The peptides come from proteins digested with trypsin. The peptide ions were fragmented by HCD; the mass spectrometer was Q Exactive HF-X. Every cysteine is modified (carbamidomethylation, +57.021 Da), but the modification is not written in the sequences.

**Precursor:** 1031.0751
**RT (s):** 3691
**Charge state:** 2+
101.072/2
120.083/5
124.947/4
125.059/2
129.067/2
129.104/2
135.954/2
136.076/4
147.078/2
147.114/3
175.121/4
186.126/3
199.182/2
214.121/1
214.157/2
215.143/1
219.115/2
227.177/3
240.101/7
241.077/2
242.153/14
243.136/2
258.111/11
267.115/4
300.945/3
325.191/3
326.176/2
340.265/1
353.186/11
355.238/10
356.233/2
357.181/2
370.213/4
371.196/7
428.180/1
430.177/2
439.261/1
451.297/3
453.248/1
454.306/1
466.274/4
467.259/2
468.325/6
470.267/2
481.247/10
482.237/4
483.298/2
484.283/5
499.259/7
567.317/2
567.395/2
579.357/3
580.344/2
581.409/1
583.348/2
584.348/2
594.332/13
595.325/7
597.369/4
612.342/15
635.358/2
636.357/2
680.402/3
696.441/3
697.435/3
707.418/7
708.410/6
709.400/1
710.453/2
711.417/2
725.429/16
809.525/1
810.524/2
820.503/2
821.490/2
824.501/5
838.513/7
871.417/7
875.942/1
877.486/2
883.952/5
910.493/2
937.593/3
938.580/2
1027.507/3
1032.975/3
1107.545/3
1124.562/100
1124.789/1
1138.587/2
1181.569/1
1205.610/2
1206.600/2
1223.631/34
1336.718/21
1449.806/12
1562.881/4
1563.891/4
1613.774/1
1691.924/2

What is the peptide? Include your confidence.
EQIQLLIVPGVGFNSAGYR
Assignment confidence: firm, 99%
Other candidates: none in contention

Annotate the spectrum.
1124.562 y11+
1223.631 y12+
1336.718 y13+
725.429 b6+
612.342 b5+
242.153 int. QI
594.332 b5-H2O+
1449.806 y14+
353.186 b3-H2O+
258.111 b2+
481.247 b4-H2O+
355.238 int. IQL
838.513 b7+
371.196 b3+
499.259 b4+
871.417 y8+
707.418 b6-H2O+
240.101 b2-H2O+
468.325 int. IQLL
120.083 immonium F
370.213 int. QIQ
175.121 y1+
1563.891 y15+ isotope
1562.881 y15+
136.076 immonium Y
1027.507 y10+
697.435 a6+
1107.545 y11-NH3+
227.177 int. LL
821.490 b7-NH3+
101.072 immonium Q
584.348 a5+
1206.600 y12-NH3+
810.524 a7+
214.157 int. QI-CO
483.298 int. QIQL
199.182 int. LL-CO
820.503 b7-H2O+
1205.610 y12-H2O+
129.067 int. AG
340.265 int. LLI
214.121 int. GVG